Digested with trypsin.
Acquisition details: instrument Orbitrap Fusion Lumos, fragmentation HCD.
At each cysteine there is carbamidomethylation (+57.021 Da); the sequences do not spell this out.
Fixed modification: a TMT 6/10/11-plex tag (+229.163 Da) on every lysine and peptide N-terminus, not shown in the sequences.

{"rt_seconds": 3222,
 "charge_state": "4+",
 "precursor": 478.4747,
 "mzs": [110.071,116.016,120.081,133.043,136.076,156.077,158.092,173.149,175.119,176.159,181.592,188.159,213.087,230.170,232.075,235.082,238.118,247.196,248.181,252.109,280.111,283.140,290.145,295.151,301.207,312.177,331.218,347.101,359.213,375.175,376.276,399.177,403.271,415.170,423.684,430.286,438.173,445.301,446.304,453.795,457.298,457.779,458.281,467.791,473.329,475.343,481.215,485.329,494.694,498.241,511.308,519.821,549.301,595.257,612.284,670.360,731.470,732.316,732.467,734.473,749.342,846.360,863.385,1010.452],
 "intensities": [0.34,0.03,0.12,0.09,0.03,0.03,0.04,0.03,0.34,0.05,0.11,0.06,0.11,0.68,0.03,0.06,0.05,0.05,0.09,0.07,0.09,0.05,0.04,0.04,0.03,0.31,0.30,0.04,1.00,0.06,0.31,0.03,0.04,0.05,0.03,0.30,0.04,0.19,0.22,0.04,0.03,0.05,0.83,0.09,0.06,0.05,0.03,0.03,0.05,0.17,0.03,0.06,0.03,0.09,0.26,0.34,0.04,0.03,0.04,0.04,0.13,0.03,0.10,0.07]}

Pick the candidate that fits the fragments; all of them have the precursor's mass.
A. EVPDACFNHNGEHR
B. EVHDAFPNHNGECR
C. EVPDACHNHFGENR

Answer: A (EVPDACFNHNGEHR). How many b and y ions does each candidate match? 11 for A, 3 for B and 6 for C.

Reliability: confident, 99%
Explained peaks:
mz,ion
175.119,y1
312.177,y2
498.241,y4
612.284,y5
749.342,y6
375.175,y6++
863.385,y7
1010.452,y8
359.213,b1
458.281,b2
670.360,b4
158.092,y1-NH3
295.151,y2-NH3
481.215,y4-NH3
595.257,y5-NH3
732.316,y6-NH3
846.360,y7-NH3
423.684,y7-NH3++
331.218,a1
430.286,a2
213.087,int. PD
232.075,int. AC
252.109,int. NH
347.101,int. DAC
399.177,int. FNH
438.173,int. HNGE
110.071,Imm-H
120.081,Imm-F
133.043,Imm-C(cam)
230.170,tag ion